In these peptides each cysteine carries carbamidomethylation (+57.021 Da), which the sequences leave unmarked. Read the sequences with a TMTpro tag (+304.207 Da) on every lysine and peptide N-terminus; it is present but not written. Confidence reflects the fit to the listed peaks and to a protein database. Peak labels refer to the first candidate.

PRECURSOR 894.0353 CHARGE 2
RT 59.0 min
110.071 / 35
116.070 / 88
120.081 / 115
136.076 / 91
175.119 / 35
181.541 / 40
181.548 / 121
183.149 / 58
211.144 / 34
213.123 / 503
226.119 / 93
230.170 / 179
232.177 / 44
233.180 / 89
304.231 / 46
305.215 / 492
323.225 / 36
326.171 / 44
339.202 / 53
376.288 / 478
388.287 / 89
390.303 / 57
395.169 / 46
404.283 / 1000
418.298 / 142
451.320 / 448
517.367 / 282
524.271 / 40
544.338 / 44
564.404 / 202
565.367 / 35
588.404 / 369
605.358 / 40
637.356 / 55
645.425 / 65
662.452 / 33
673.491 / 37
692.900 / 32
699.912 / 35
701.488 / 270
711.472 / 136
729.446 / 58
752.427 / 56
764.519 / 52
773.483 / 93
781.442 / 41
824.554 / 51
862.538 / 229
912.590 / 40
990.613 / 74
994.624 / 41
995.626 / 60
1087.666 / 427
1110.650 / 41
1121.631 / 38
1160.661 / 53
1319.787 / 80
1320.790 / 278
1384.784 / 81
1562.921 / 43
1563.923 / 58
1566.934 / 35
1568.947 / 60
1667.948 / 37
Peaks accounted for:
- 451.320: y1 +K
- 564.404: y2 +L
- 711.472: y3 +F
- 824.554: y4 +L
- 404.283: b1 +V
- 729.446: b4 +PLD
- 994.624: y6-CH4SO
- 1319.787: y9-CH4SO
- 376.288: a1
- 326.171: internal PLD
- 120.081: imm(F)
- 305.215: whole tag
Suggested sequence: VPLDM(+15.99)SLFLK (0.95)
Elemental formula: C71[13C]14H141N13[15N]4O21S
Theoretical neutral mass: 1786.0560 Da
Mass error: +0.0 ppm
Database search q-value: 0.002
Protein match: Unconventional myosin-Va (Myo5a, Q99104)
Protein's organism: Mus musculus
Observed mass: 1786.056 Da
Order not shown by the fragments: P2-D4, M5-S6

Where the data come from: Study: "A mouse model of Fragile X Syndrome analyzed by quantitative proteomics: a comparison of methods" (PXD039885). Organism: Mus musculus. The sample: material: cerebellum; tmt mix: wild type and Fmr1 knockout. The peptides come from proteins digested with trypsin. Instrument: Orbitrap Eclipse; fragmentation: HCD.